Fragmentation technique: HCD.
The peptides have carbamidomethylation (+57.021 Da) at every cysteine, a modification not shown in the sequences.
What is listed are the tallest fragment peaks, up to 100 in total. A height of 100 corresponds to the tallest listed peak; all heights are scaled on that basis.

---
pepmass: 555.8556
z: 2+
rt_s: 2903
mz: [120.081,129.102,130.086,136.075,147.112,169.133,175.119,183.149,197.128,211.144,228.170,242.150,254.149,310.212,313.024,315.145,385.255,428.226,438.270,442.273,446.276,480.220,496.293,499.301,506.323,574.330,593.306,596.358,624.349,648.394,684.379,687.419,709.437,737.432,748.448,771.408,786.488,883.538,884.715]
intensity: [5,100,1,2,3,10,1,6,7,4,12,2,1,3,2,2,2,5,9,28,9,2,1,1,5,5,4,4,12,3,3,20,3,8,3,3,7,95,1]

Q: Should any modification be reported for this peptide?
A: No, there is none to report.

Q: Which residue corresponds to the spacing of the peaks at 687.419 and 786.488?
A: Peak-to-peak difference 99.069; matches valine (V), residue mass 99.068.

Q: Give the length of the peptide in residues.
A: It has 9 residues.

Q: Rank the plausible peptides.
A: VKPVIQWLK, 0.99

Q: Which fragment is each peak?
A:
y1-H2O: 129.102
y7: 883.538
y7^2: 442.273
y5: 687.419
b2: 228.170
internal-PVIQW: 624.349
internal-PV-CO: 169.133
internal-PVIQ: 438.270
y3: 446.276
internal-PVIQWL: 737.432
internal-PV: 197.128
y6: 786.488
y4: 574.330
y8^2: 506.323
internal-IQW: 428.226
b2-NH3: 211.144
y1: 147.112
internal-PVI: 310.212
internal-IQ: 242.150
internal-QW: 315.145
y1-NH3: 130.086

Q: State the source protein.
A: Fibroblast growth factor receptor-like 1 (FGFRL1, Q8N441), residues 274 to 282.